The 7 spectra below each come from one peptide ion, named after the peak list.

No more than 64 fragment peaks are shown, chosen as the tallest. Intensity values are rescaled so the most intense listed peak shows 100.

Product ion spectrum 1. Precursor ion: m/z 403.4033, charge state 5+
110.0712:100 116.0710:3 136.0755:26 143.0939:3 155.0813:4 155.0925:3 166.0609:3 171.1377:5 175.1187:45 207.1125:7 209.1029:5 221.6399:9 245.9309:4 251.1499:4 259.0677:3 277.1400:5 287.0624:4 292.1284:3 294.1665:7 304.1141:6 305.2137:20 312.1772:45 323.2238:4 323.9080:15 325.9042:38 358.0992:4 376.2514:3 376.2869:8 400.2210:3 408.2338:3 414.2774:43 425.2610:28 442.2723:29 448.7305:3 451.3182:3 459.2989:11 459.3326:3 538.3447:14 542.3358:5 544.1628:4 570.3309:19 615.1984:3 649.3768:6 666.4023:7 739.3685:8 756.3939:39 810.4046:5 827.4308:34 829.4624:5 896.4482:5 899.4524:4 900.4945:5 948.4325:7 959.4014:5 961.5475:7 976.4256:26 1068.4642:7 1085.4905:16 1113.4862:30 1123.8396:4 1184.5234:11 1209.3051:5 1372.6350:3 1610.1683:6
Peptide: [+304.2071]-HQADAC[+45.9877]HAYQIIHR - 90%
Labelled peaks:
imm(H)	110.0712
imm(Y)	136.0755
y1	175.1187
internal-HA	209.1029
b1^2	221.6399
internal-IH	251.1499
internal-C[+45.9877]H-CO	259.0677
internal-C[+45.9877]H	287.0624
internal-YQ	292.1284
y2-H2O	294.1665
intact tag	305.2137
y2	312.1772
internal-AC[+45.9877]H	358.0992
y3-NH3	408.2338
a1	414.2774
y3	425.2610
b1	442.2723
y4	538.3447
a2	542.3358
b2	570.3309
y5-NH3	649.3768
y5	666.4023
b4-NH3	739.3685
b4	756.3939
b5-NH3	810.4046
b5	827.4308
y6	829.4624
y7	900.4945
a6	948.4325
b6-NH3	959.4014
b6	976.4256
a7	1085.4905
b7	1113.4862
b8	1184.5234

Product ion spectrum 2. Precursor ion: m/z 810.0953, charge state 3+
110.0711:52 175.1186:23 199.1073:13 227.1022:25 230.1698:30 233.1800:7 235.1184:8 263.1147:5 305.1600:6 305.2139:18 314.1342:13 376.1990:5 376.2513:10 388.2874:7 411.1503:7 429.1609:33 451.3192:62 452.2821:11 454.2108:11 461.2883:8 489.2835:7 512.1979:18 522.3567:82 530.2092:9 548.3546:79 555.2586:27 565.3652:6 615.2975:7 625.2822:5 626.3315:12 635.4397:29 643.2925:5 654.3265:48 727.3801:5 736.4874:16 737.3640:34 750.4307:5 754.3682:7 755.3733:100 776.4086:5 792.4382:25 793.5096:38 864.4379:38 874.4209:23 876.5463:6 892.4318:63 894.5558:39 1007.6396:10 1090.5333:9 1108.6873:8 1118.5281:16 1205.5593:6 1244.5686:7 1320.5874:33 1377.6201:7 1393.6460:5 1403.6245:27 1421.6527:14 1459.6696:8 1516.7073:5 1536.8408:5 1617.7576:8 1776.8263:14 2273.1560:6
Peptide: [+304.2071]-C[+45.9877]TVTHPESDTLTGTIAK[+304.2071] - 90%
Labelled peaks:
imm(H)	110.0711
internal-PE-CO	199.1073
internal-PE	227.1022
internal-HP	235.1184
intact tag	305.2139
internal-PES	314.1342
internal-PESD	429.1609
y1	451.3192
b1	454.2108
y2	522.3567
internal-PESDT	530.2092
b2	555.2586
a3	626.3315
y3	635.4397
internal-PESDTL	643.2925
b3	654.3265
a4	727.3801
y4	736.4874
b4-H2O	737.3640
b4	755.3733
y5	793.5096
a5	864.4379
b5-H2O	874.4209
y6-H2O	876.5463
b5	892.4318
y6	894.5558
y7	1007.6396
a7	1090.5333
y8	1108.6873
b7	1118.5281
b8	1205.5593
b9	1320.5874
b10-H2O	1403.6245
b11-H2O	1516.7073
y12	1536.8408
b12-H2O	1617.7576

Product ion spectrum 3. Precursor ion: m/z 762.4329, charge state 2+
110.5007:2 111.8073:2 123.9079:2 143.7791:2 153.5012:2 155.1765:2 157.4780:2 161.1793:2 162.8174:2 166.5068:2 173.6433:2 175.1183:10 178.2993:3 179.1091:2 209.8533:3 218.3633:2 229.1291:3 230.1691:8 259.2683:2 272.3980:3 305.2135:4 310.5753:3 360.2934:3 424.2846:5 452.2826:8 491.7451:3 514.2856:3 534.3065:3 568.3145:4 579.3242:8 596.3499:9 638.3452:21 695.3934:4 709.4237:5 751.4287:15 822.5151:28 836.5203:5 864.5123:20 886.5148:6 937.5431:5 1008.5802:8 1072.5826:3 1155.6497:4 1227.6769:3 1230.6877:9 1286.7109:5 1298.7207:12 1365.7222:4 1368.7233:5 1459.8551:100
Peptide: (tmtpro)-FADLIPM(ox)GLAR - 99%
Labelled peaks:
y1	175.1183
y2-NH3	229.1291
intact tag	305.2135
a1	424.2846
b1	452.2826
y6-CH4SO	596.3499
b3	638.3452
b4	751.4287
y8-CH4SO	822.5151
a5	836.5203
b5	864.5123
y8	886.5148
y9-CH4SO	937.5431
y10-CH4SO	1008.5802
y10	1072.5826

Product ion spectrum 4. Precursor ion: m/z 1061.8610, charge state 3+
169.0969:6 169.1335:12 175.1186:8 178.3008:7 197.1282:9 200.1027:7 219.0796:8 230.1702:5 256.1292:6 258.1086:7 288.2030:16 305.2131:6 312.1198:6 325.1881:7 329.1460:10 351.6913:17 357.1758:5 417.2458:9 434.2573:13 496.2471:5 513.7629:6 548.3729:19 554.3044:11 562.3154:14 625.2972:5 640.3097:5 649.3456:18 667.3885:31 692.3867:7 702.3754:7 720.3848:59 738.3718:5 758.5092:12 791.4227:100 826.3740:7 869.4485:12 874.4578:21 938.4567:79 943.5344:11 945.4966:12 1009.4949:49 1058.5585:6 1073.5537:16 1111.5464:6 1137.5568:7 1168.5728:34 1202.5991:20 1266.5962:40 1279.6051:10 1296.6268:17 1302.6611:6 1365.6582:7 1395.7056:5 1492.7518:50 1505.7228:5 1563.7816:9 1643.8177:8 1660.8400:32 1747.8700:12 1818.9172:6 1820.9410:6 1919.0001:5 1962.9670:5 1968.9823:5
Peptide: (tmtpro)-EQSAAM(ox)AQEVASPAPVQGNQSDIHELR - 99%
Labelled peaks:
internal-PA	169.0969
internal-PV-CO	169.1335
y1	175.1186
internal-PV	197.1282
internal-AQ	200.1027
internal-AM(ox)	219.0796
internal-ASP	256.1292
internal-QE	258.1086
y2	288.2030
intact tag	305.2131
internal-PVQ	325.1881
internal-AQE	329.1460
internal-QEV	357.1758
y3	417.2458
b1	434.2573
y4	554.3044
b2	562.3154
y11-NH3^2	640.3097
b3	649.3456
y5	667.3885
a4	692.3867
b4-H2O	702.3754
b4	720.3848
y13-NH3^2	738.3718
b5	791.4227
y7	869.4485
b6-CH4SO	874.4578
b6	938.4567
b7-CH4SO	945.4966
b7	1009.4949
b8-CH4SO	1073.5537
y9	1111.5464
b8	1137.5568
y10	1168.5728
b9-CH4SO	1202.5991
b9	1266.5962
y11-NH3	1279.6051
y11	1296.6268
b10	1365.6582
y12	1395.7056
y13	1492.7518
b12-H2O	1505.7228
y14	1563.7816
y15-NH3	1643.8177
y15	1660.8400
y16	1747.8700
y17	1818.9172

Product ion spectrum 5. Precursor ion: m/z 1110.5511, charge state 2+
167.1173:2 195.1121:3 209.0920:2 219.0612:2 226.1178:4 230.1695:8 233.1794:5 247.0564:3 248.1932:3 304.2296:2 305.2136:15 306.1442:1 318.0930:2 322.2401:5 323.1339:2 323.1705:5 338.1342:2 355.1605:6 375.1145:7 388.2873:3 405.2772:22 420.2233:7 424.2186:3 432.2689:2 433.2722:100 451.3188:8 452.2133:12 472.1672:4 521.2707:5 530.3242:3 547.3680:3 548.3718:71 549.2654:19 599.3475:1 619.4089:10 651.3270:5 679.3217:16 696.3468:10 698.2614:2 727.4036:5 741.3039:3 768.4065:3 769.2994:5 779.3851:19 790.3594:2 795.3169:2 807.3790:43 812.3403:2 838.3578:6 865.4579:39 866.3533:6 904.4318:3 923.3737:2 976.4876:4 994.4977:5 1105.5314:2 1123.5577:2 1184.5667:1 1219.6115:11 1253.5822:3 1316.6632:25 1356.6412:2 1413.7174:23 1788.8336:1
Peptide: [+304.2071]-QPC[+45.9877]QPPPQEPC[+45.9877]APK[+304.2071] - 90%
Labelled peaks:
internal-PP-CO	167.1173
internal-PP	195.1121
internal-PC[+45.9877]-CO	219.0612
internal-QP	226.1178
internal-PC[+45.9877]	247.0564
intact tag	305.2136
internal-PC[+45.9877]A	318.0930
internal-QPP	323.1705
internal-PQE	355.1605
internal-PC[+45.9877]Q	375.1145
a1	405.2772
internal-QPPP	420.2233
b1	433.2722
y1	451.3188
internal-PPQE	452.2133
internal-PC[+45.9877]QP	472.1672
b2	530.3242
y2	548.3718
internal-PPPQE	549.2654
y3	619.4089
a3	651.3270
b3	679.3217
internal-PPQEPC[+45.9877]	698.2614
y4	768.4065
a4	779.3851
b4-NH3	790.3594
b4	807.3790
y5	865.4579
b5	904.4318
y6-H2O	976.4876
y6	994.4977
y7-NH3	1105.5314
y8	1219.6115
y9	1316.6632
y10	1413.7174

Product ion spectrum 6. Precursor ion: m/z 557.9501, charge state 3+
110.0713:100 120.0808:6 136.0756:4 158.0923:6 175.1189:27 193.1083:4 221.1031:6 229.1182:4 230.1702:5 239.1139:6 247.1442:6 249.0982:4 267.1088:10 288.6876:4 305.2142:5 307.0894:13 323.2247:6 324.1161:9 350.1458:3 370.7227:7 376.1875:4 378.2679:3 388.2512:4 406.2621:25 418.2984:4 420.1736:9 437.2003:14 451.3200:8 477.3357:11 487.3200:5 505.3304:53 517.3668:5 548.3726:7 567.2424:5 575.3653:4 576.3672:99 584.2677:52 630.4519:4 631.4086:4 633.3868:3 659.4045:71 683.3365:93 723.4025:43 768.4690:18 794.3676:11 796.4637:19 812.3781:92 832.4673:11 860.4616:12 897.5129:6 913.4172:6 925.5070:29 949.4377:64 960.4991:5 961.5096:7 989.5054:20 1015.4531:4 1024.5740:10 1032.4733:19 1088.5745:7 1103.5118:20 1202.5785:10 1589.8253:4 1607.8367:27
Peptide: [+304.2071]-TVAM[+15.9949]HEVFLC[+45.9877]R - 90%
Labelled peaks:
imm(H)	110.0713
imm(F)	120.0808
y1-NH3	158.0923
y1	175.1189
internal-EV	229.1182
internal-HE-CO	239.1139
internal-VF	247.1442
internal-HE-H2O	249.0982
internal-HE	267.1088
intact tag	305.2142
y2-NH3	307.0894
y2	324.1161
internal-EVF	376.1875
a1	378.2679
b1	406.2621
y3-NH3	420.1736
y3	437.2003
a2	477.3357
b2-H2O	487.3200
b2	505.3304
a3	548.3726
y4-NH3	567.2424
b3	576.3672
y4	584.2677
b4-CH4SO	659.4045
y5	683.3365
b4	723.4025
y6-H2O	794.3676
b5-CH4SO	796.4637
y6	812.3781
a5	832.4673
b5	860.4616
b6-CH4SO	925.5070
y7	949.4377
a6	961.5096
b6	989.5054
b7-CH4SO	1024.5740
y8-CH4SO	1032.4733
b7	1088.5745
y9-CH4SO	1103.5118
y10-CH4SO	1202.5785

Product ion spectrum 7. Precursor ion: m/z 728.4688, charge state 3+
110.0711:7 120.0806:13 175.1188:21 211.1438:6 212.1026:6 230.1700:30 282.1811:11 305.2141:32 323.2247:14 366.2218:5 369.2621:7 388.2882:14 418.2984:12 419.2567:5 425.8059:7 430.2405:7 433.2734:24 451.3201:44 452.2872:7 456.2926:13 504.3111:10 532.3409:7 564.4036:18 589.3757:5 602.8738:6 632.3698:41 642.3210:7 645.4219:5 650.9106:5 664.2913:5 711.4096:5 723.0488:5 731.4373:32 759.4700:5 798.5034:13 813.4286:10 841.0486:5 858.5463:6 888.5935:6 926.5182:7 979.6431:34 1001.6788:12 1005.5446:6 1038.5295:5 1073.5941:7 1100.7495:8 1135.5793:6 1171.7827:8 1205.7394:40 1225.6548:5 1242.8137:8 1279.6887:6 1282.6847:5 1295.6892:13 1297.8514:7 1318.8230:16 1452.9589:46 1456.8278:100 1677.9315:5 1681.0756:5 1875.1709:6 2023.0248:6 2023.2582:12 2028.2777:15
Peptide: (tmtpro)-QAQVPLAAVIK(tmtpro)PLAR - 99%
Labelled peaks:
y1	175.1188
internal-PLA	282.1811
intact tag	305.2141
b1	433.2734
internal-PLAAV	452.2872
y4	456.2926
b2	504.3111
b3	632.3698
b4	731.4373
y5	888.5935
y6	1001.6788
y7	1100.7495
y8	1171.7827
y9	1242.8137
y11	1452.9589

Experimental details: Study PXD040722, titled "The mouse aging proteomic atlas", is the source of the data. Derived from Mus musculus. Protease: trypsin. The instrument in this experiment was Orbitrap Fusion Lumos.